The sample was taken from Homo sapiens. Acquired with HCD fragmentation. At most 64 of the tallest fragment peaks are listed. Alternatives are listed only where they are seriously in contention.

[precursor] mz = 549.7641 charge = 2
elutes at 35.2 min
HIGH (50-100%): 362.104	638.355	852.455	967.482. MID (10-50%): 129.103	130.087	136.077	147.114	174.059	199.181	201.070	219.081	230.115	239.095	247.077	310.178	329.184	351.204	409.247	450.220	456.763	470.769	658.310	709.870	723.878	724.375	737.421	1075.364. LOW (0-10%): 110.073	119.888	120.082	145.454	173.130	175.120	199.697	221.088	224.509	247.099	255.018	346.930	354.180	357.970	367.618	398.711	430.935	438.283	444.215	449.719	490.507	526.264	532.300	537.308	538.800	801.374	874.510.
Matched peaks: y1 (147.114) | y2 (310.178) | y3 (409.247) | y4 (537.308) | y5 (638.355) | y6 (737.421) | y7 (852.455) | y8 (967.482) | b2 (247.077) | b3 (362.104) | y1-H2O (129.103) | y1-NH3 (130.087) | a2 (219.081) | int TQ (230.115) | int VTQ (329.184) | int DVTQ (444.215) | imm Y (136.077)
First choice: MDDVTQVYK
Confidence: 99%
Mods: none
Error: +6.7 ppm
Explained intensity: 60%
Taxon: Homo sapiens
Residues the ladder does not order: none